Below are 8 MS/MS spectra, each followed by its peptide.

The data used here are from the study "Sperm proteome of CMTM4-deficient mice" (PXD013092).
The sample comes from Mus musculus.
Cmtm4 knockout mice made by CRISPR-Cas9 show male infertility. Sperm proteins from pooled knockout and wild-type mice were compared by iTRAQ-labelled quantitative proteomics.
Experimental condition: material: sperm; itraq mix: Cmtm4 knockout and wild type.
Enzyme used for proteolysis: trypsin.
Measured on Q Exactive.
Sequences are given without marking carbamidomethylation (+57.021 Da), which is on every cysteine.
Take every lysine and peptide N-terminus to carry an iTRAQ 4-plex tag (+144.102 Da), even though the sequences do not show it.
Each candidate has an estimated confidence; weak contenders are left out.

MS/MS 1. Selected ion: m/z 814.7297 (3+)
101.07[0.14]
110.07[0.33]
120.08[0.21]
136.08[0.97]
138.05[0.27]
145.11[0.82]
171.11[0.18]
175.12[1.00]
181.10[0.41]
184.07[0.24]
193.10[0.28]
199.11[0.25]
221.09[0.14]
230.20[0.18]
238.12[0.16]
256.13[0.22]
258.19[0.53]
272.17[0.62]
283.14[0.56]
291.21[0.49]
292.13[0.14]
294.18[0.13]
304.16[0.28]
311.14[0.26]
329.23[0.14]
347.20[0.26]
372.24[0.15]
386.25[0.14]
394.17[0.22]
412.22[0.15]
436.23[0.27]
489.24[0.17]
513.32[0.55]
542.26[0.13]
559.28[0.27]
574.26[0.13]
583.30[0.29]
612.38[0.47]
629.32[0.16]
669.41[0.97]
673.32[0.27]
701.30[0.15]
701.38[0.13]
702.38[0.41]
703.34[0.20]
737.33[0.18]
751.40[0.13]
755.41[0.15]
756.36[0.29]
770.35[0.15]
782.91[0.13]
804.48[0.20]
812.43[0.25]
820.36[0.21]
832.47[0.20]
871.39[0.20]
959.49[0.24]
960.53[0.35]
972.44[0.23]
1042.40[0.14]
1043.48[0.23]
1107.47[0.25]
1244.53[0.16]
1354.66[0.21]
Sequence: IPSAVGYQPTLATDM[Oxidation]GTM[Oxidation]QER (90%)
PTMs: oxidation on M15 and oxidation on M18; Theoretical neutral mass: 2441.1688 Da; Bonds covered: 9 of 20; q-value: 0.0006; Protein's organism: Mus musculus
What each peak is: imm Q at 101.07, imm Y at 136.08, cleaved tag at 145.11, y1 at 175.12, a1 at 230.20, int. PSA-H2O at 238.12, int. PSA at 256.13, b1 at 258.19, y2 at 304.16, int. PSAVG at 412.22, b4 at 513.32, b5 at 612.38, b6 at 669.41, y6-CH4SO at 673.32, y6 at 737.33, a7 at 804.48, y7-CH4SO at 820.36, b7 at 832.47, b8 at 960.53, y10-CH4SO at 1107.47

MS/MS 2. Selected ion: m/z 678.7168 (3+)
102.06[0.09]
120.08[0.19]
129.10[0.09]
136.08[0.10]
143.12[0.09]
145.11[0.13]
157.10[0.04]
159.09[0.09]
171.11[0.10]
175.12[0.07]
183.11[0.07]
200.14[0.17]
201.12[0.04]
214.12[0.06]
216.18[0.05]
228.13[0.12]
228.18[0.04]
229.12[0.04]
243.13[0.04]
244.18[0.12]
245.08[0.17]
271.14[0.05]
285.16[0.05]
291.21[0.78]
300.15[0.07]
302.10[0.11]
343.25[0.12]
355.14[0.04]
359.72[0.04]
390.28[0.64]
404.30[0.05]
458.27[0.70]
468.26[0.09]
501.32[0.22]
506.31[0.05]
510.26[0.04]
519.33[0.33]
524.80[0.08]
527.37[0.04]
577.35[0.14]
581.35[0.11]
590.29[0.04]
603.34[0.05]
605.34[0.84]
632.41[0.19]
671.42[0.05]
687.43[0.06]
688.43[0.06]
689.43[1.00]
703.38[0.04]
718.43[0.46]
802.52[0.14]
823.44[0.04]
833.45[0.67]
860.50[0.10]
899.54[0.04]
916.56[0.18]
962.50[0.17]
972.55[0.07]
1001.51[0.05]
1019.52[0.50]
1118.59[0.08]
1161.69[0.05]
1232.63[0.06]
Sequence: VVDFIDEGVNIGLEVK (99%)
PTMs: only the fixed ones; Theoretical neutral mass: 2033.1288 Da; Bonds covered: 15 of 15; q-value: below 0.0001; Protein's organism: Mus musculus
What each peak is: imm E at 102.06, imm F at 120.08, int. GV-CO at 129.10, int. IG-CO at 143.12, cleaved tag at 145.11, int. GV at 157.10, int. IG at 171.11, int. NI-CO at 200.14, int. ID-CO at 201.12, int. VN at 214.12, a1 at 216.18, int. NI at 228.13, int. ID at 229.12, int. LE at 243.13, b1 at 244.18, int. DE at 245.08, int. GVN at 271.14, int. NIG at 285.16, y1 at 291.21, int. GLE at 300.15, int. DEG at 302.10, b2 at 343.25, y2 at 390.28, b3 at 458.27, y3-H2O at 501.32, y3 at 519.33, a4 at 577.35, b4 at 605.34, y4 at 632.41, y5-H2O at 671.42, y5 at 689.43, b5 at 718.43, y6 at 802.52, b6 at 833.45, y7-NH3 at 899.54, y7 at 916.56, b7 at 962.50, b8-H2O at 1001.51, b8 at 1019.52, b9 at 1118.59, b10 at 1232.63

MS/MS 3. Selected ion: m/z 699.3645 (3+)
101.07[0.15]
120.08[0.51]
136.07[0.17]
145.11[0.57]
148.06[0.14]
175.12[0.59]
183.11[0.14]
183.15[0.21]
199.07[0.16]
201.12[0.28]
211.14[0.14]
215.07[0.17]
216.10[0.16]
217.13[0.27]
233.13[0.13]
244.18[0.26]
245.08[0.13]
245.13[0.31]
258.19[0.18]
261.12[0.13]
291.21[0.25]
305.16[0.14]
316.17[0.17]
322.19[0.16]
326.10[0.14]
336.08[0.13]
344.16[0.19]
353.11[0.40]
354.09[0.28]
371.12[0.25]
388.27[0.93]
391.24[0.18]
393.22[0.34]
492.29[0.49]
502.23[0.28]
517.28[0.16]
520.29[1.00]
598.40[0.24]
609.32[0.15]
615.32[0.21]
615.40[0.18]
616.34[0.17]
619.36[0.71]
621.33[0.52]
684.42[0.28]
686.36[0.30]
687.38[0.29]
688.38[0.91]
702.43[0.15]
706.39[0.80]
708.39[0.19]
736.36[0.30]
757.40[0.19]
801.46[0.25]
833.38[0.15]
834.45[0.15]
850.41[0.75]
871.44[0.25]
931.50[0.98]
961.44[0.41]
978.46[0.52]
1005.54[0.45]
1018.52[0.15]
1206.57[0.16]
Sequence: VFEVSLADLQNDEVAFR (99%)
PTMs: only the fixed ones; Theoretical neutral mass: 2095.0708 Da; Bonds covered: 15 of 16; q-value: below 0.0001
What each peak is: imm Q at 101.07, imm F at 120.08, cleaved tag at 145.11, y1 at 175.12, int. SL-H2O at 183.11, int. SL at 201.12, b1 at 244.18, int. DE at 245.08, y2-NH3 at 305.16, y2 at 322.19, b2 at 391.24, y3 at 393.22, y4 at 492.29, b3 at 520.29, b4 at 619.36, y5 at 621.33, b5-H2O at 688.38, b5 at 706.39, y6 at 736.36, b6-H2O at 801.46, y7-NH3 at 833.38, y7 at 850.41, y8-NH3 at 961.44, y8 at 978.46, b8 at 1005.54, y10 at 1206.57

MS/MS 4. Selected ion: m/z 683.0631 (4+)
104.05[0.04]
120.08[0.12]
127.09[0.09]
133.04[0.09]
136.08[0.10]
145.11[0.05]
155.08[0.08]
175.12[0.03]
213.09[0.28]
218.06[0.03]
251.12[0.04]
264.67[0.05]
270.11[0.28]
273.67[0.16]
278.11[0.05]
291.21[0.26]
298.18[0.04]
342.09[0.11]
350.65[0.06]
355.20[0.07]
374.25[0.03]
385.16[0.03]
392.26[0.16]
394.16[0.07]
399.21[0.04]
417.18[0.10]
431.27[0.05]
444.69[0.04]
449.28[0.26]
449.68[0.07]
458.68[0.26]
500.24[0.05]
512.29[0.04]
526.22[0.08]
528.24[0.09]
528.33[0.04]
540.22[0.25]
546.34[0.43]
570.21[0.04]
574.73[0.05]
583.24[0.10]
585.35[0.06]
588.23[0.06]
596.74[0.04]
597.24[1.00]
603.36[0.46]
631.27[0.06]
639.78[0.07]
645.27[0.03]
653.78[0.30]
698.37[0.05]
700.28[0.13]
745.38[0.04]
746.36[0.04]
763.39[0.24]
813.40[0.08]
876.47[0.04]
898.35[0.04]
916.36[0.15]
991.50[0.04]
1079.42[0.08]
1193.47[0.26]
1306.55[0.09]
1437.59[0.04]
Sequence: DMHGDSEYNIMFGPDICGPGTK (99%)
PTMs: only the fixed ones; Theoretical neutral mass: 2728.2175 Da; Bonds covered: 16 of 21; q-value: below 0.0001; Protein's organism: Mus musculus
What each peak is: imm M at 104.05, imm F at 120.08, int. GP-CO at 127.09, imm C(cam) at 133.04, imm Y at 136.08, cleaved tag at 145.11, int. GP at 155.08, int. PD at 213.09, int. CG at 218.06, y4-H2O^2 at 264.67, int. GPD at 270.11, y4^2 at 273.67, int. YN at 278.11, y1 at 291.21, b5^2 at 350.65, y2-H2O at 374.25, b6-H2O^2 at 385.16, y2 at 392.26, b6^2 at 394.16, int. FGPD at 417.18, y3-H2O at 431.27, y3 at 449.28, b7-H2O^2 at 449.68, b7^2 at 458.68, a3 at 500.24, b3 at 528.24, y4-H2O at 528.33, b8^2 at 540.22, y4 at 546.34, y5-H2O at 585.35, b9-H2O^2 at 588.23, b9^2 at 597.24, y5 at 603.36, b10-NH3^2 at 645.27, b10^2 at 653.78, b5 at 700.28, y6-H2O at 745.38, y6-NH3 at 746.36, y6 at 763.39, y7 at 876.47, b7-H2O at 898.35, b7 at 916.36, y8 at 991.50, b8 at 1079.42, b9 at 1193.47, b10 at 1306.55, b11 at 1437.59

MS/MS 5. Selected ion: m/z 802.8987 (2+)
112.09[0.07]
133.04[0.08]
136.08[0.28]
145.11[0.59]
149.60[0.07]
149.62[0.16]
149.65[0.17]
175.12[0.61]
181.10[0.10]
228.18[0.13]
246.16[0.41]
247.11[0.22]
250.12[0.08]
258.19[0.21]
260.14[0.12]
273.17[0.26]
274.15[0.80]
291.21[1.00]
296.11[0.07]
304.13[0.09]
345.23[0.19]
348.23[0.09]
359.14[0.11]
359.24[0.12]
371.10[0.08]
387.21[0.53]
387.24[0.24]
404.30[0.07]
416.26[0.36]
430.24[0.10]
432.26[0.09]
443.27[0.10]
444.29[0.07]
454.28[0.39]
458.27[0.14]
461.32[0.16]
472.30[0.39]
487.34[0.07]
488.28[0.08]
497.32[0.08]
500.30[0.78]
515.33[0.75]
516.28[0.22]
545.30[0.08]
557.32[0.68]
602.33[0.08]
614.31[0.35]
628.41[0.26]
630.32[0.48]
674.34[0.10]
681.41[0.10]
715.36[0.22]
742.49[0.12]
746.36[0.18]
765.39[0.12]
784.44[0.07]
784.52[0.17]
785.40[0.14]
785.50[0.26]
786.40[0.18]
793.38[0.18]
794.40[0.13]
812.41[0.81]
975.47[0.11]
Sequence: EIENYPTCYK (99%)
PTMs: only the fixed ones; Theoretical neutral mass: 1603.7796 Da; Bonds covered: 9 of 9; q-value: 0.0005; Protein's organism: Mus musculus
What each peak is: imm C(cam) at 133.04, imm Y at 136.08, cleaved tag at 145.11, a1 at 246.16, b1 at 274.15, y1 at 291.21, int. PTC at 359.14, a2 at 359.24, b2 at 387.24, y2 at 454.28, a3 at 488.28, b3 at 516.28, a4 at 602.33, y3 at 614.31, b4 at 630.32, y4 at 715.36, a5 at 765.39, b5 at 793.38, y5 at 812.41, y6 at 975.47

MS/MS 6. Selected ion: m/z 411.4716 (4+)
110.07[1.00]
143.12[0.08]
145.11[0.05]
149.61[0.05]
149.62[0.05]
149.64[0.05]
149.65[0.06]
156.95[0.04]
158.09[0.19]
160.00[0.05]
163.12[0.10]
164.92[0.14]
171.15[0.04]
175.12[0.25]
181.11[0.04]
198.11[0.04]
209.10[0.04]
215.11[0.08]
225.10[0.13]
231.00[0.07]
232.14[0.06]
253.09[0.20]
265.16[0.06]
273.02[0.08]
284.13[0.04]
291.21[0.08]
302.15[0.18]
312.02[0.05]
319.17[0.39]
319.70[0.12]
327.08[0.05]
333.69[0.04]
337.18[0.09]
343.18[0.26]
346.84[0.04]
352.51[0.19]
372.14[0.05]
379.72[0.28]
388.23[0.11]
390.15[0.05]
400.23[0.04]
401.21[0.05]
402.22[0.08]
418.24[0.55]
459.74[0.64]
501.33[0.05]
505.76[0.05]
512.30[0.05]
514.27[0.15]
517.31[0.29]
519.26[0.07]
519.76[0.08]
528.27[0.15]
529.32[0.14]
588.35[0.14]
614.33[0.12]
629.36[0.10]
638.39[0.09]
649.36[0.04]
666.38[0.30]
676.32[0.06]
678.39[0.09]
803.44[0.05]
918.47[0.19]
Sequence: RVEHHDHAVVSGR (99%)
PTMs: only the fixed ones; Theoretical neutral mass: 1641.8570 Da; Bonds covered: 10 of 12; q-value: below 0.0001
What each peak is: imm H at 110.07, cleaved tag at 145.11, y1-NH3 at 158.09, y1 at 175.12, int. HA-CO at 181.11, int. HA at 209.10, y2-NH3 at 215.11, int. HD-CO at 225.10, y2 at 232.14, int. HD at 253.09, b3^2 at 265.16, y3-NH3 at 302.15, y3 at 319.17, b4^2 at 333.69, b7^3 at 352.51, int. HHD at 390.15, y4-H2O at 400.23, y4-NH3 at 401.21, b5^2 at 402.22, y4 at 418.24, b6^2 at 459.74, a3 at 501.33, b3-NH3 at 512.30, y5 at 517.31, b7-H2O^2 at 519.26, b7-H2O^2 isotope at 519.76, b7^2 at 528.27, b3 at 529.32, y6 at 588.35, a4 at 638.39, b4-NH3 at 649.36, b4 at 666.38, b5 at 803.44, b6 at 918.47

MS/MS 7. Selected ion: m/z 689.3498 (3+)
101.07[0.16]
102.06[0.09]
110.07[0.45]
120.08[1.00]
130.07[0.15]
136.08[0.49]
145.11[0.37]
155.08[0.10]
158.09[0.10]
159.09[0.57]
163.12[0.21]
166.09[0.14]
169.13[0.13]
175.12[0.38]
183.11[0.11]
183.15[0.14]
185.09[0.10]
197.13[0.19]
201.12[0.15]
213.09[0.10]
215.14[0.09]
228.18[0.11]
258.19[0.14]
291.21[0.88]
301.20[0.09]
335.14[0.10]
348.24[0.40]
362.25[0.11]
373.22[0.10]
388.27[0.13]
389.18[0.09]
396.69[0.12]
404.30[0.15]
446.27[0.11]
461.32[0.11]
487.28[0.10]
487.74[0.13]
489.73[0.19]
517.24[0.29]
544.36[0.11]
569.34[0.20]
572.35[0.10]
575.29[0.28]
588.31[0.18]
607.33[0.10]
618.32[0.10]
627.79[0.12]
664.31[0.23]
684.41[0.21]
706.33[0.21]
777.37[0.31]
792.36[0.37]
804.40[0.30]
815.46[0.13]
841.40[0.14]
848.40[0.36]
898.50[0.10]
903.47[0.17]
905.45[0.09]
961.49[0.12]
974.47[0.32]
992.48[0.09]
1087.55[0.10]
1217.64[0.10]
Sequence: EDQFQLSLLAAMGNTQR (99%)
PTMs: only the fixed ones; Theoretical neutral mass: 2065.0384 Da; Bonds covered: 12 of 16; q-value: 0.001; Protein's organism: Mus musculus
What each peak is: imm Q at 101.07, imm E at 102.06, imm F at 120.08, cleaved tag at 145.11, y1-NH3 at 158.09, y1 at 175.12, b2 at 389.18, b3 at 517.24, y5 at 575.29, b4 at 664.31, y6 at 706.33, y7 at 777.37, b5 at 792.36, y8 at 848.40, b6 at 905.45, y9 at 961.49, b7-H2O at 974.47, b7 at 992.48, b8-H2O at 1087.55

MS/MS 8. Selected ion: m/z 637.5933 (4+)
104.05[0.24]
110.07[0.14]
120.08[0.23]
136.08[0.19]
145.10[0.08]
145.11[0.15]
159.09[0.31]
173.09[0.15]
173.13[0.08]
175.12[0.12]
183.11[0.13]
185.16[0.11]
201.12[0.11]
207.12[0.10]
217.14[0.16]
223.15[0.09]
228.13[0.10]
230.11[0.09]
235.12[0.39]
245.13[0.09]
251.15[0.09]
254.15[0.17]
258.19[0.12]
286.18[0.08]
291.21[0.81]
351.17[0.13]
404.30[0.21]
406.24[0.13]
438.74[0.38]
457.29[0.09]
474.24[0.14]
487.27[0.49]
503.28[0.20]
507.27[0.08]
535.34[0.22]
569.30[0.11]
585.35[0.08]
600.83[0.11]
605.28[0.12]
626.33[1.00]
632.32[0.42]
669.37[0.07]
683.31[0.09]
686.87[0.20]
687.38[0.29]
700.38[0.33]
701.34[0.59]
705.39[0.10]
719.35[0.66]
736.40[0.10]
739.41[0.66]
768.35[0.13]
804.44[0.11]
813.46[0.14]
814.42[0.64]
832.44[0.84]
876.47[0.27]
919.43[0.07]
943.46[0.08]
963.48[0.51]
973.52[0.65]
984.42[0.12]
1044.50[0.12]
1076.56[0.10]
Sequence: LMNESLMLVTALNPHIGYDK (99%)
PTMs: only the fixed ones; Theoretical neutral mass: 2546.3480 Da; Bonds covered: 16 of 19; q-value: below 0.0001
What each peak is: imm M at 104.05, imm H at 110.07, imm Y at 136.08, int. TA-CO at 145.10, cleaved tag at 145.11, int. TA at 173.09, int. SL-CO at 173.13, int. SL-H2O at 183.11, int. SL at 201.12, int. PH-CO at 207.12, int. LM-CO at 217.14, int. HI-CO at 223.15, int. LN at 228.13, int. PH at 235.12, int. LM at 245.13, int. HI at 251.15, b1 at 258.19, int. TAL at 286.18, y1 at 291.21, y2 at 406.24, y6^2 at 438.74, y7^2 at 487.27, b3 at 503.28, y3 at 569.30, y9^2 at 600.83, y4 at 626.33, b4 at 632.32, int. PHIGYD at 683.31, y11^2 at 686.87, y11^2 isotope at 687.38, b5-H2O at 701.34, b5 at 719.35, y12^2 at 736.40, y5 at 739.41, a6 at 804.44, b6-H2O at 814.42, b6 at 832.44, y6 at 876.47, b7 at 963.48, y7 at 973.52, b8 at 1076.56